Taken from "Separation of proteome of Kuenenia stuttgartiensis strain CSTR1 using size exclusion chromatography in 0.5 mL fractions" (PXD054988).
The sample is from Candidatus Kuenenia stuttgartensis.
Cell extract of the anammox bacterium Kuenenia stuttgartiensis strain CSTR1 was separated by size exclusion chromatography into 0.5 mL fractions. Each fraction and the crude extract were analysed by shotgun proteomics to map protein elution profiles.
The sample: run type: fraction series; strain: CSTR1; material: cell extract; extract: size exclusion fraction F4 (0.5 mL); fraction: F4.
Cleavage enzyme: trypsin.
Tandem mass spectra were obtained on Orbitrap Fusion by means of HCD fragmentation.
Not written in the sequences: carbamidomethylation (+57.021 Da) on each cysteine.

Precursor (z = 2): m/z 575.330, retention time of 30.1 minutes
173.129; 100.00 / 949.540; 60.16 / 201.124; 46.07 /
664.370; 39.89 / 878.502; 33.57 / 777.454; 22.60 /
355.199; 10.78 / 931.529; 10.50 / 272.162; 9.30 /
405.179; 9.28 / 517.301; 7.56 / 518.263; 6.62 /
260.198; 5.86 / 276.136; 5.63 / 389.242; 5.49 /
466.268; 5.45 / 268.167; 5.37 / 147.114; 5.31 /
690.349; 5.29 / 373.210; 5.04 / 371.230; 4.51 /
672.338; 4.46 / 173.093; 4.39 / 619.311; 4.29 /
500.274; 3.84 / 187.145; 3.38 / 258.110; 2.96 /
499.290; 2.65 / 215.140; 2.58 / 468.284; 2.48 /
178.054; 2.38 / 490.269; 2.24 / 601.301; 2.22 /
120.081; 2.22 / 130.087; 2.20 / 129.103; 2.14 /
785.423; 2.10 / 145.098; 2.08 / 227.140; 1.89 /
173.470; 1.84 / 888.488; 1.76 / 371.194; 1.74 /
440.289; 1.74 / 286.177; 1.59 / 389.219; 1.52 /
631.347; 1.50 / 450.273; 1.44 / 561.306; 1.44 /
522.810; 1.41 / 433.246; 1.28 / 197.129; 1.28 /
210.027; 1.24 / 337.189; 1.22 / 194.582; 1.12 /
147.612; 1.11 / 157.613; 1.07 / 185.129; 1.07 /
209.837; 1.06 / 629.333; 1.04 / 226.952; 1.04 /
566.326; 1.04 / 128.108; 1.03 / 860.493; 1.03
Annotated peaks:
120.081: Imm-F
129.103: y1-H2O+
130.087: y1-NH3+
145.098: internal AT-CO
147.114: y1+
173.093: internal AT
173.129: a2+
185.129: internal LA
187.145: internal TI-CO
197.129: internal TI-H2O
201.124: b2+
215.140: internal TI
258.110: internal QE
260.198: y2+
268.167: internal LAT-H2O
272.162: b3+
276.136: internal FQ
286.177: internal LAT
355.199: b4-H2O+
371.194: internal QEI
371.230: y3-H2O+
373.210: b4+
389.219: internal IFQ
389.242: y3+
405.179: internal FQE
433.246: internal ATIF
466.268: y8-H2O++
468.284: b5-H2O+
490.269: internal TIFQ
499.290: y4-H2O+
500.274: y4-NH3+
517.301: y4+
518.263: internal IFQE
522.810: y9-H2O++
566.326: parent-H2O++
664.370: y5+
777.454: y6+
860.493: y7-H2O+
878.502: y7+
931.529: y8-H2O+
949.540: y8+
Top hit: SLATIFQEIK
Confidence in the match: confident
PTMs: none | Elemental formula: C53H88N12O16 | Backbone bonds with an ion: 8 of 9 | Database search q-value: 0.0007 | Protein match: Large ribosomal subunit protein uL10 (rplJ, Q1Q130) | Location: 158-167 | Taxon: Kuenenia stuttgartiensis | Neutral mass: 1148.645 Da | Order taken from the database: S1-L2